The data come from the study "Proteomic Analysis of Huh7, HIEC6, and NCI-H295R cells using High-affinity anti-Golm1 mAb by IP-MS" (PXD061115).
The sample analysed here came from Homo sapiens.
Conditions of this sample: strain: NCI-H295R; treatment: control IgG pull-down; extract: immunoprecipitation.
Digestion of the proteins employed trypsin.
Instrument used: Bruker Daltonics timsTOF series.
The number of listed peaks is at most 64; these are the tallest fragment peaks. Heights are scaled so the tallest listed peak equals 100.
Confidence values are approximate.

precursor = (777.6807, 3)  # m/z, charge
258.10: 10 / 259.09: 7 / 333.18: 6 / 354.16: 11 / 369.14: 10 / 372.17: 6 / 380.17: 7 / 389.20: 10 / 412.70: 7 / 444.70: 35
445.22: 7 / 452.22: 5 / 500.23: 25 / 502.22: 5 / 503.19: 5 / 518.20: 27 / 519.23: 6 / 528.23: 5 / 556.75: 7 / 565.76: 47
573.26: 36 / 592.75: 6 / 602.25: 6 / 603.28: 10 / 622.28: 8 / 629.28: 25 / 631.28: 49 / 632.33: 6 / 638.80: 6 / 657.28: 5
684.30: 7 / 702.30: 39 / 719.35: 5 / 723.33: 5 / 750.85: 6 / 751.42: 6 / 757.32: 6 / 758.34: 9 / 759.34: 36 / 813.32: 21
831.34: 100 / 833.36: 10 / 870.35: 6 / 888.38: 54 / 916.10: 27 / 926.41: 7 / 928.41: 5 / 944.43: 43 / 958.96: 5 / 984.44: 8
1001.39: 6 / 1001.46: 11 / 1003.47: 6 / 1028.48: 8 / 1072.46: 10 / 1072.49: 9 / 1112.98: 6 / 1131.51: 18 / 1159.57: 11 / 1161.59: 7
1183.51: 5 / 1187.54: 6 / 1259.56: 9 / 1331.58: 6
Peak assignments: y3 333.18, y5 573.26, y6 702.30, y7 831.34, y8 944.43, y9 1072.49, y17++ 1028.48, b4 518.20, b5 631.28, b6 759.34, b7 888.38, b8 1001.46, b10 1259.56, y6-H2O 684.30, y7-H2O 813.32, y8-H2O 926.41, y9-NH3++ 528.23, y10-H2O 1183.51, y10-NH3++ 592.75, y11-NH3++ 657.28, b8-NH3 984.44, internal EE 259.09, internal ELE-H2O 354.16, internal ELE 372.17, internal QELE 500.23
Best candidate: M[Oxidation]QQNIQELEEQLEEE[Dehydrated]ESAR
Match confidence: doubtful
Other candidates: M[Oxidation]QQNIQELEEQLEEEE[Dehydrated]SAR (doubtful); M[Oxidation]QQNIQELEEQLEEEES[Dehydrated]AR (doubtful)
Positional isomers that this scan does not fully resolve.
Neutral mass: 2330.020 Da